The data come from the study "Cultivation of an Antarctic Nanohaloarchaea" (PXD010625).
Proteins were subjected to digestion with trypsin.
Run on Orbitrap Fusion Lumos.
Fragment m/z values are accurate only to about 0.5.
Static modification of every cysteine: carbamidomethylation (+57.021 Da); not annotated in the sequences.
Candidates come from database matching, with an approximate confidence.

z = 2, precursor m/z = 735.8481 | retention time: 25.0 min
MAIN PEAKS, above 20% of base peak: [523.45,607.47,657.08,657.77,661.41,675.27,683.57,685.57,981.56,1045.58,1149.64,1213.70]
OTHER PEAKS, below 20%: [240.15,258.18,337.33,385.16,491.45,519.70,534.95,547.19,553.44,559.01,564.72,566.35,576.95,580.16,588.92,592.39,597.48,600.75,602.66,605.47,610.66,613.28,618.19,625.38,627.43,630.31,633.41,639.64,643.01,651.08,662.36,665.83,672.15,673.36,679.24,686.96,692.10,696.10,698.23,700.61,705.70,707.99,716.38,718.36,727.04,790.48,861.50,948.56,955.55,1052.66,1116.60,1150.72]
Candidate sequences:
#1 EQPAPSAEPM(ox)IER, probability 0.99
PTMs: oxidation on M10
Molecular formula: C61H99N17O23S
Calculated mass: 1469.6820 Da
Explained intensity: 44%
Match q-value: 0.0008
Precursor neutral mass: 1469.682 Da
Order not fixed by the main ion series: E1-Q2, P9-R13
What each peak is: 240.15 [b2-H2O]; 258.18 [b2]; 523.45 [y9 2+ or b5]; 547.19 [y4-NH3]; 559.01 [y10 2+]; 592.39 [b6-H2O]; 607.47 [y11 2+]; 661.41 [y5]; 662.36 [y5 isotope]; 727.04 [p-H2O 2+]; 790.48 [y6]; 861.50 [y7]; 948.56 [y8]; 1045.58 [y9]; 1116.60 [y10]; 1149.64 [b11-H2O]; 1213.70 [y11]